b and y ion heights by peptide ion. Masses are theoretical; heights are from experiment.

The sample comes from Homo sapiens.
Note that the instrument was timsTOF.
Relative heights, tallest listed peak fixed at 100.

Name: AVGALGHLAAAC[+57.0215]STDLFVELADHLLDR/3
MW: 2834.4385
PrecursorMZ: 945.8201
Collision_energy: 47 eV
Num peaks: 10
290.146 100 y2
541.285 82 y9^2+
653.373 14 y5
698.338 16 b15^2+
768.400 45 y6
790.457 29 b9
839.437 33 y7
952.521 34 y8
1081.564 54 y9
1180.632 47 y10

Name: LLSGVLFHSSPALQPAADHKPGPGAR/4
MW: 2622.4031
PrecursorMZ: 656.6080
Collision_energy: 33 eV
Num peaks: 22
400.230 67 y4
410.233 46 y8^2+
457.252 19 y5
554.305 100 y6
583.381 48 b6
587.310 61 y12^2+
682.399 52 y7
743.400 42 y15^2+
774.433 33 b15^2+
791.926 37 y16^2+
819.458 37 y8
835.442 39 y17^2+
878.958 56 y18^2+
934.485 21 y9
947.488 48 y19^2+
1005.522 30 y10
1076.560 7 y11
1077.564 27 y21^2+
1155.609 62 y23^2+
1173.612 32 y12
1255.667 40 y25^2+
1301.671 26 y13

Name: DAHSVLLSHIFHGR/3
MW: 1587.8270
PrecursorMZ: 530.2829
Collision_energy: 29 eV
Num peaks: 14
324.130 96 b3
369.199 35 y3
411.162 68 b4
510.231 21 b5
516.268 89 y4
540.309 100 y9^2+
589.843 65 y10^2+
623.315 83 b6
629.352 82 y5
737.407 57 y13^2+
766.411 31 y6
823.431 20 b8
853.443 33 y7
960.490 22 b9

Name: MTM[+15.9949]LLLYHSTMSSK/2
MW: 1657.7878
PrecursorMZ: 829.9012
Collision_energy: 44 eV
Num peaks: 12
321.177 97 y3
380.131 100 b3
452.217 41 y4
493.215 56 b4
553.265 88 y5
606.299 84 b5
640.297 95 y6
777.356 90 y7
940.419 44 y8
1053.503 60 y9
1166.587 36 y10
1279.672 69 y11

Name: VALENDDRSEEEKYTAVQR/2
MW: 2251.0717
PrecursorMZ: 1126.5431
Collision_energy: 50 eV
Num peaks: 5
473.283 100 y4
737.394 75 y6
865.489 87 y7
994.532 65 y8
1258.555 46 b11

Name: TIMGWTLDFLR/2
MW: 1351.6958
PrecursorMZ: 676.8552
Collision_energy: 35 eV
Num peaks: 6
403.201 45 b4
663.382 40 y5
764.430 68 y6
950.509 100 y7
1007.531 92 y8
1138.571 41 y9

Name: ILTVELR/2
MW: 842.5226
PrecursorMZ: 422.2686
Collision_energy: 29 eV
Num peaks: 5
288.203 21 y2
328.223 14 b3
417.246 13 y3
617.362 100 y5
730.446 28 y6

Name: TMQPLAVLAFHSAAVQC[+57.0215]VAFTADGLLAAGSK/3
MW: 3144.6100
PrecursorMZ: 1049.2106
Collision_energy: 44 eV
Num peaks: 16
361.154 63 b3
433.241 100 y5
546.325 61 y6
571.291 25 b5
684.361 75 b13^2+
716.430 26 y8
740.877 41 y15^2+
741.396 47 b7
804.906 68 y16^2+
902.494 29 y10
925.518 39 b9
998.511 56 b19^2+
1003.542 33 y11
1221.647 58 y13
1393.239 36 y28^2+
1457.268 59 y29^2+

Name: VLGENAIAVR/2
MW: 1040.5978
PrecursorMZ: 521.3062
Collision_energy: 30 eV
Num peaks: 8
458.309 42 y4
529.346 65 y5
584.304 52 b6
643.389 44 y6
697.388 41 b7
772.431 45 y7
829.453 100 y8
942.537 96 y9

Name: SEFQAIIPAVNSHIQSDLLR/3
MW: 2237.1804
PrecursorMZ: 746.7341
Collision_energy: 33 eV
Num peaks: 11
364.150 42 b3
401.287 35 y3
492.209 52 b4
563.246 100 b5
676.330 31 b6
725.394 98 y13^2+
781.936 97 y14^2+
789.414 33 b7
838.478 40 y15^2+
873.997 42 y16^2+
938.026 25 y17^2+

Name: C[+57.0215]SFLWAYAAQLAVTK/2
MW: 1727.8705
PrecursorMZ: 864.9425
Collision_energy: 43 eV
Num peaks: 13
395.138 53 b3
508.222 36 b4
531.350 34 y5
659.409 23 y6
694.302 32 b5
730.446 100 y7
765.339 42 b6
801.483 30 y8
928.402 13 b7
964.546 46 y9
1035.583 70 y10
1221.663 17 y11
1334.747 20 y12

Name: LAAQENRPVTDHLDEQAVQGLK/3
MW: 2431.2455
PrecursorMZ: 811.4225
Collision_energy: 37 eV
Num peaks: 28
384.224 12 b4
445.277 41 y4
513.267 31 b5
540.793 12 b10^2+
544.345 61 y5
619.330 80 y11^2+
666.836 53 b12^2+
723.378 62 b13^2+
727.368 25 y13^2+
743.441 32 y7
780.892 55 b14^2+
783.411 19 b7
825.428 69 y15^2+
845.413 36 b15^2+
872.484 68 y8
909.442 100 b16^2+
944.961 45 b17^2+
979.532 44 b9
987.511 34 y9
994.495 71 b18^2+
1058.525 67 b19^2+
1087.035 6 b20^2+
1089.051 29 y19^2+
1100.595 28 y10
1143.577 51 b21^2+
1160.088 48 y21^2+
1195.607 44 b11
1332.666 45 b12